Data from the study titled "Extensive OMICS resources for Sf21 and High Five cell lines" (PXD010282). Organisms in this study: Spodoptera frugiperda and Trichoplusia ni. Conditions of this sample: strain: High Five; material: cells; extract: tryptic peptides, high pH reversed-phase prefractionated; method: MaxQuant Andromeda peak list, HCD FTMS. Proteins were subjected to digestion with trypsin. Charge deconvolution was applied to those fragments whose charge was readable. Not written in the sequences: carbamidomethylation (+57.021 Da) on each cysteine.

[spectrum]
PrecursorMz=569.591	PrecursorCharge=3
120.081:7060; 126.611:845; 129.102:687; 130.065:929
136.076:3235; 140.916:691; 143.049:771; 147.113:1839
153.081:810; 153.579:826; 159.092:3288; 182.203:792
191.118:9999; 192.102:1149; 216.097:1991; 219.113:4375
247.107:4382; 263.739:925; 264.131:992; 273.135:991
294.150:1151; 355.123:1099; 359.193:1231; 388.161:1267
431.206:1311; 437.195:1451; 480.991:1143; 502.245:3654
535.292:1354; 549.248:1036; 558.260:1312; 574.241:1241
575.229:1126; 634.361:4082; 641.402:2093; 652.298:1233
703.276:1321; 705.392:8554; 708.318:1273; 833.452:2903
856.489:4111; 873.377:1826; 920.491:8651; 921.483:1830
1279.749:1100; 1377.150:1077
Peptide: QYNWEQDQIAHM(+15.99)K
Conf.: 99%
PTMs: oxidation on M12
Molecular formula: C74H107N21O24S
Calculated monoisotopic mass: 1705.7519 Da
Observed mass: 1705.751 Da
Annotation: y1-H2O = 129.102, immonium Y = 136.076, y1 = 147.113, immonium W = 159.092, a2 = 264.131, y2 = 294.150, b3-H2O = 388.161, y3 = 431.206, y4 = 502.245, y9-H2O^2 = 549.248, y9^2 = 558.260, b4-H2O = 574.241, b4-NH3 = 575.229, b5-H2O = 703.276, y11^2 = 708.318